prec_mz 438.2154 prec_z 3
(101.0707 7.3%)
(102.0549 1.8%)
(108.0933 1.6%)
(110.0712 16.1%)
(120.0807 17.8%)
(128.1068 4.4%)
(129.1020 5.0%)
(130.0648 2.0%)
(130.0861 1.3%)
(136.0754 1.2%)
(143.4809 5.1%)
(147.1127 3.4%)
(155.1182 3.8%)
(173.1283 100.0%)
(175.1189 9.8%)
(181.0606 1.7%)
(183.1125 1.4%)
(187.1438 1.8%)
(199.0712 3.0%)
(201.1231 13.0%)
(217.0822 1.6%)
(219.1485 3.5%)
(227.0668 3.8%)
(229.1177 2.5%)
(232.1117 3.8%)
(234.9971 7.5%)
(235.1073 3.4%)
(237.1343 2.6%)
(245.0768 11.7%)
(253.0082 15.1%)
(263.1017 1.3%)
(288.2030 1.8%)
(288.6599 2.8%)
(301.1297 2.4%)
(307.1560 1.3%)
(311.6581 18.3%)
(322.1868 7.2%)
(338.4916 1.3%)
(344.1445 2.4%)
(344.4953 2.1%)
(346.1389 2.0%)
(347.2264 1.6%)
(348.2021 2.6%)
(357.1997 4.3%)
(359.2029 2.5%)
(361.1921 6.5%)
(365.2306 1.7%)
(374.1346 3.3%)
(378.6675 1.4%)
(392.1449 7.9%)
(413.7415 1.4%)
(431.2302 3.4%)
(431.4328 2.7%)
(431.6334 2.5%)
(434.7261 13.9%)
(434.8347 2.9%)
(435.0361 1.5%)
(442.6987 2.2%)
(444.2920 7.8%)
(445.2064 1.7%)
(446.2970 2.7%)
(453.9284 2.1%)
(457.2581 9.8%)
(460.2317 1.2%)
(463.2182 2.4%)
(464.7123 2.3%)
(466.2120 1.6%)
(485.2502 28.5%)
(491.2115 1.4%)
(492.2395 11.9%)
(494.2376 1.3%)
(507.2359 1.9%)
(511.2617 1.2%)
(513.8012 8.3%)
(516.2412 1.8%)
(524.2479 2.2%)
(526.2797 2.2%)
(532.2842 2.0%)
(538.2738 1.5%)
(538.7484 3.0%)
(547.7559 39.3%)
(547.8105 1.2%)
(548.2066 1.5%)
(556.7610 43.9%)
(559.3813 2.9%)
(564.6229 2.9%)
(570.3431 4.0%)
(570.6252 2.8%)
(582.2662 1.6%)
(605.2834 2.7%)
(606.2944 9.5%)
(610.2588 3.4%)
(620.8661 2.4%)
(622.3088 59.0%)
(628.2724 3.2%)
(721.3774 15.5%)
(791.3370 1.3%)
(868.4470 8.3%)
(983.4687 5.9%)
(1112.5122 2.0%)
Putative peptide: TVEDFVHYFR
Estimated confidence: 99%
Not ruled out: none close
Monoisotopic mass: 1311.6248 Da | Precursor error: -0.3 ppm | Share of listed intensity explained: 71% | Bonds covered: 9 of 9 | Source protein: Condensin complex subunit dpy-26 (dpy-26, G5EGE9) | Protein's organism: Caenorhabditis elegans | Neutral mass: 1311.624 Da | Order taken from the database: none
Annotation: {"y1 +R": 175.1189, "y2 +F": 322.1868, "y3 +Y": 485.2502, "y4 +H": 622.3088, "y4^2+": 311.6581, "y5 +V": 721.3774, "y5^2+": 361.1921, "y6 +F": 868.4470, "y6^2+": 434.7261, "y7 +D": 983.4687, "y7^2+": 492.2395, "y8 +E": 1112.5122, "y8^2+": 556.7610, "y9^2+ +V": 606.2944, "b2 +TV": 201.1231, "y4-17": 605.2834, "y8-18^2+": 547.7559, "b2-18": 183.1125, "a2": 173.1283, "internal ED-28": 217.0822, "internal ED-18": 227.0668, "internal VE": 229.1177, "internal DF-28": 235.1073, "internal VH": 237.1343, "internal ED": 245.0768, "internal DF": 263.1017, "internal HY": 301.1297, "internal VED": 344.1445, "internal EDF-18": 374.1346, "internal EDF": 392.1449, "internal VEDF": 491.2115, "immonium E": 102.0549, "immonium H": 110.0712, "immonium F": 120.0807, "immonium Y": 136.0754}

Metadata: Species: Caenorhabditis elegans. Experimental condition: treatment: BS3 cross-linking; dose: 0.5 mM BS3; extract: in-gel trypsin digest of cross-linked bands. The protease here was trypsin. Spectrometer: Orbitrap Ascend.